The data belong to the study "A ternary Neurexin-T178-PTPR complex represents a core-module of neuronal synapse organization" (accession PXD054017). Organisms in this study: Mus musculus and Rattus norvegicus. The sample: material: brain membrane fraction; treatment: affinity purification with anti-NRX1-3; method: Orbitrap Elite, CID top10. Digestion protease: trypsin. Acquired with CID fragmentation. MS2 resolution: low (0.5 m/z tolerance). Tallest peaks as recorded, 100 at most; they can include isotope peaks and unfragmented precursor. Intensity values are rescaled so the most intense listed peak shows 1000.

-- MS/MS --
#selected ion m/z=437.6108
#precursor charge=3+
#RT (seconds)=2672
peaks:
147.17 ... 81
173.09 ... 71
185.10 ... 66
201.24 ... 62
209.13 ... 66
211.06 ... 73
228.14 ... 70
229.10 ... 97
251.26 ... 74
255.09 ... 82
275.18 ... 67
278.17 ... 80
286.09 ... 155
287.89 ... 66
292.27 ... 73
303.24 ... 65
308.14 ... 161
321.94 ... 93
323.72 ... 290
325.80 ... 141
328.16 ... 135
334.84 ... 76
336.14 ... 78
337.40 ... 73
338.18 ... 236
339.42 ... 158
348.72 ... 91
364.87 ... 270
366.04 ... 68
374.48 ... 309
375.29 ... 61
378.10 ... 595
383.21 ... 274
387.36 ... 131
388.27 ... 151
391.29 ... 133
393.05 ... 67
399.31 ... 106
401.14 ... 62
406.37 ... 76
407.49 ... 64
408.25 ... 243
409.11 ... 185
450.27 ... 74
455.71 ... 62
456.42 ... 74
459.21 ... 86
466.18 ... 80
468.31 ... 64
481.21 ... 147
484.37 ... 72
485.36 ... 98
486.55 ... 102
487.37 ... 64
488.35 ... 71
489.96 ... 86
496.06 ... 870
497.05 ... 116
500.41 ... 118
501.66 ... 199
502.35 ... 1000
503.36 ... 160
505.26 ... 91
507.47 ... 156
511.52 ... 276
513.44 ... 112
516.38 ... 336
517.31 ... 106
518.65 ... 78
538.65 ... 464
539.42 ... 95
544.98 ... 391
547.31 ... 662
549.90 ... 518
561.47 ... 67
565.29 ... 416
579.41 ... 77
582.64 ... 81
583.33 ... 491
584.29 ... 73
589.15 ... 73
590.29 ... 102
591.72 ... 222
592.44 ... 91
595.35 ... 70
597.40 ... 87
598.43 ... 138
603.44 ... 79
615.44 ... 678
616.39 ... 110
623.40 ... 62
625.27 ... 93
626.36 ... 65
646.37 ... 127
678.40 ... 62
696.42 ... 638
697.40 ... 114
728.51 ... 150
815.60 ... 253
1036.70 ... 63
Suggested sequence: REPLSLINLKK 0.99
PTMs: none
Molecular formula: C59H107N17O16
Explained intensity: 37%
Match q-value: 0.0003
Measured neutral mass: 1309.811 Da
Annotation:
- y4, 502.35
- y5, 615.44
- b6, 696.42
- b5, 583.33
- b5-H2O, 565.29
- b3, 383.21
- y6++, 364.87
- y7, 815.60
- y7++, 408.25
- y5++, 308.14
- y4 isotope, 503.36
- b2, 286.09
- y3, 388.27
- y6, 728.51
- y5-NH3, 598.43
- b6 isotope, 697.40
- y9++, 513.44
- y5 isotope, 616.39
- y4-NH3, 485.36
- b6++, 348.72
- y1, 147.17
- b5++, 292.27
- b5 isotope, 584.29
- y4-H2O, 484.37
- y2, 275.18
- a4, 468.31
- b9, 1036.70
- b6-H2O, 678.40